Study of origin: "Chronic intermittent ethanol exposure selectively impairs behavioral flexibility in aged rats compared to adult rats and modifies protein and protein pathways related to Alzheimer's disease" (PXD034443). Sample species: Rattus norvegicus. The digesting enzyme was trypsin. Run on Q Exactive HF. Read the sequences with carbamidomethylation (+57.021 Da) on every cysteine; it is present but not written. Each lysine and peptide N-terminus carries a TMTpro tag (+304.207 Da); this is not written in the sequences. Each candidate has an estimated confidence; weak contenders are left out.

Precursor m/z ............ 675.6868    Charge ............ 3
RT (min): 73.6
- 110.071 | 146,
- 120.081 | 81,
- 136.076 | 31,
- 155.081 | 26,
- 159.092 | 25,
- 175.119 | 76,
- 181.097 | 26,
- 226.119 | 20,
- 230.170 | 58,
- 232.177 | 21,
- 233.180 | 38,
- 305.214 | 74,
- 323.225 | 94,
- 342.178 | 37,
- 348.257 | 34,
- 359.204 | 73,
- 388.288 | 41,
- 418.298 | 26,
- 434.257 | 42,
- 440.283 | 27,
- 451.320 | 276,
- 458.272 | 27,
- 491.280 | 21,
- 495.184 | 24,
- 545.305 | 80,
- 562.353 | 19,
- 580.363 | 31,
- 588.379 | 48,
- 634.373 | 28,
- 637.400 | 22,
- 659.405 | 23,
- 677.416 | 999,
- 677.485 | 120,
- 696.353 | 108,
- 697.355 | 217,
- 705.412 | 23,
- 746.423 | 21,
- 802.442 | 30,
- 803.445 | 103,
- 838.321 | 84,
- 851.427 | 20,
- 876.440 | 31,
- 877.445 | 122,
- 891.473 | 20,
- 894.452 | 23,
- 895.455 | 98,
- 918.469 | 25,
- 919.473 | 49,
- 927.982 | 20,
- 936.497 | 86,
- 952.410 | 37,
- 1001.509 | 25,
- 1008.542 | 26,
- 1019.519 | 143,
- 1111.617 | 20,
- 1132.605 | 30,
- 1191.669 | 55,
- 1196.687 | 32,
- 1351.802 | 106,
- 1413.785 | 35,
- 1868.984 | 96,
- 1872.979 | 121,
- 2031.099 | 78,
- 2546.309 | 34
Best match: EFDPTITDGSLSVPSR, probability 90%
PTMs: only the fixed ones
Precursor mass error: -0.1 ppm
Intensity explained: 15%
Backbone bonds with an ion: 8 of 15
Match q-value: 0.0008
Order taken from the database: F2-D3, P4-T5, I6-D8, G9-L11, P14-S15
Assignments:
* 120.081 = immonium F
* 175.119 = y1
* 305.214 = intact tag
* 342.178 = y3-NH3
* 359.204 = y3
* 434.257 = b1
* 458.272 = y4
* 545.305 = y5
* 696.353 = b3
* 802.442 = y8
* 876.440 = b5-H2O
* 894.452 = b5